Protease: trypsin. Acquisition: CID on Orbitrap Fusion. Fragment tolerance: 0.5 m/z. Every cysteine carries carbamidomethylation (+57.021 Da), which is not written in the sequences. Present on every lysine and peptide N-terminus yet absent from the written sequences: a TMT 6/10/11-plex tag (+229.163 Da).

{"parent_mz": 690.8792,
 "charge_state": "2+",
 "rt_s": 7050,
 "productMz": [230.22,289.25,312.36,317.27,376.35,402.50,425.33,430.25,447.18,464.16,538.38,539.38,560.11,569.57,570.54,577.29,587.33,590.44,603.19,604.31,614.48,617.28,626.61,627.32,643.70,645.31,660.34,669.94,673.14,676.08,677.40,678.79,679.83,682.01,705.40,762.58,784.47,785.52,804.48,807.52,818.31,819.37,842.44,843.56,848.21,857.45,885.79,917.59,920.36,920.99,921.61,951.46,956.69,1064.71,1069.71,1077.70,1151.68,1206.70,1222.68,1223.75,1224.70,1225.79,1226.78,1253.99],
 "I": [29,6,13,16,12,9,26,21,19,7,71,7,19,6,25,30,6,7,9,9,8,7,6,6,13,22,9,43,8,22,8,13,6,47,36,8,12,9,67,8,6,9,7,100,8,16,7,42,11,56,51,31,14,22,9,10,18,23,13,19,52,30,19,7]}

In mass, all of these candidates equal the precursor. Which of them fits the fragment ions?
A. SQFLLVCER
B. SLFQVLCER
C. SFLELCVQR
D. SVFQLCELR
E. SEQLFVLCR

The answer is B, SLFQVLCER.

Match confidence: high, 99%
Fragment ions: 289.25 [a1], 317.27 [b1], 430.25 [b2], 447.18 [y3-17], 464.16 [y3], 577.29 [y4], 677.40 [a4], 682.01 [precursor-18(2+)], 705.40 [b4], 804.48 [y6 or b5], 917.59 [b6], 951.46 [y7], 1077.70 [b7], 1206.70 [b8]